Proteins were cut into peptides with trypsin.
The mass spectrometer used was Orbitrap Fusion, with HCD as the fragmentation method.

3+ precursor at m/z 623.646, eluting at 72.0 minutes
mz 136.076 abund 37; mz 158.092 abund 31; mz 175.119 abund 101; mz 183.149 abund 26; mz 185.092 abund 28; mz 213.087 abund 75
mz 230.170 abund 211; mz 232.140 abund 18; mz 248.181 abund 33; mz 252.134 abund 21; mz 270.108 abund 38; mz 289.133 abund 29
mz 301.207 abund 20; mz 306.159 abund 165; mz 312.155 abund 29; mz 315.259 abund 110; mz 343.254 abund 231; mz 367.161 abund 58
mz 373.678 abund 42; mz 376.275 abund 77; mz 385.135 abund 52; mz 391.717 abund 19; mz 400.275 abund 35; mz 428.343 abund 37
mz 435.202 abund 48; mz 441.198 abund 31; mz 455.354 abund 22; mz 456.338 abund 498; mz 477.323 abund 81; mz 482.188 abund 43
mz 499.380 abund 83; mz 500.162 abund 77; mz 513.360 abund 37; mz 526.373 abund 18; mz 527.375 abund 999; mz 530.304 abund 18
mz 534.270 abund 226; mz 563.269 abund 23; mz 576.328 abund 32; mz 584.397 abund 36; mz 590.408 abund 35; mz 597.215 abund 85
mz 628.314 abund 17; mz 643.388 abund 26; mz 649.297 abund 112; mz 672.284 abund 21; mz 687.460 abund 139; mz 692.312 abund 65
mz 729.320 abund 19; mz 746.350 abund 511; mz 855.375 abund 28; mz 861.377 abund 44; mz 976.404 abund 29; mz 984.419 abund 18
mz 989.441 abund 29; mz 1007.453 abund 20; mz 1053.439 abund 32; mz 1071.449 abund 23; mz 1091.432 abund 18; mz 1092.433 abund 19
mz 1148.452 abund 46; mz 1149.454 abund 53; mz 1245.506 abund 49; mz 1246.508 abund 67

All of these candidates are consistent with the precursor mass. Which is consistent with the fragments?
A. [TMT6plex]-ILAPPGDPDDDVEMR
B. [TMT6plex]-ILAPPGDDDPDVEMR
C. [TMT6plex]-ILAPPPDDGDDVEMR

Which one? B, [TMT6plex]-ILAPPGDDDPDVEMR. Matching b and y ions: 12 for A, 15 for B and 10 for C.

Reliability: 99%
Explained peaks: 158.092 (y1-NH3), 175.119 (y1), 185.092 (internal DP-CO), 213.087 (internal DP), 230.170 (cleaved tag), 252.134 (internal PPG), 270.108 (internal PGD), 289.133 (y2-NH3), 306.159 (y2), 312.155 (internal PDV), 315.259 (a1), 343.254 (b1), 367.161 (internal PPGD), 373.678 (y6++), 385.135 (internal PGDD), 428.343 (a2), 435.202 (y3), 441.198 (internal PDVE), 456.338 (b2), 482.188 (internal PPGDD), 499.380 (a3), 500.162 (internal PGDDD), 527.375 (b3), 534.270 (y4), 597.215 (internal PPGDDD), 649.297 (y5), 729.320 (y6-NH3), 746.350 (y6), 861.377 (y7), 976.404 (y8), 1091.432 (y9), 1092.433 (y9 isotope), 1148.452 (y10), 1149.454 (y10 isotope), 1245.506 (y11), 1246.508 (y11 isotope)